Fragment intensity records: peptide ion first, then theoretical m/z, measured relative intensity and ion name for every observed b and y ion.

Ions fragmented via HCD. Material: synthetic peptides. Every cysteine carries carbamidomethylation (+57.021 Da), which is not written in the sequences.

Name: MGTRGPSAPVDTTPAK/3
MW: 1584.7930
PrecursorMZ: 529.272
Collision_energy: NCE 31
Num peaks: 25
147.11 18 y1
189.07 2 b2
218.15 4 y2
315.20 56 y3
344.17 2 b7²⁺
379.68 6 b8²⁺
414.73 92 y8²⁺
416.25 9 y4
428.21 15 b9²⁺
446.22 13 b4
450.25 1 y9²⁺
503.24 4 b5
517.30 21 y5
535.26 1 b11²⁺
600.29 1 b6
632.33 73 y6
636.31 1 b13²⁺
687.32 15 b7
699.37 6 y14²⁺
727.88 43 y15²⁺
731.39 49 y7
758.36 100 b8
828.45 42 y8
899.48 2 y9
986.52 2 y10

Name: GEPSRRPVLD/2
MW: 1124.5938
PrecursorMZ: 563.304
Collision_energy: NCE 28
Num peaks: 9
187.07 6 b2
247.13 3 y2
342.18 2 b6²⁺
440.24 7 b8²⁺
443.25 6 y4
470.27 100 y8²⁺
496.79 24 b9²⁺
599.35 2 y5
683.36 4 b6

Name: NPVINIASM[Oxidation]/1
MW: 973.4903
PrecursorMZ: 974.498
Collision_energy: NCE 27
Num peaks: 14
166.05 6 y1
212.10 28 b2
253.09 25 y2
311.17 96 b3
324.12 25 y3
424.26 70 b4
437.21 10 y4
538.30 89 b5
551.25 26 y5
651.38 100 b6
664.33 19 y6
722.42 36 b7
809.45 16 b8
860.45 13 y8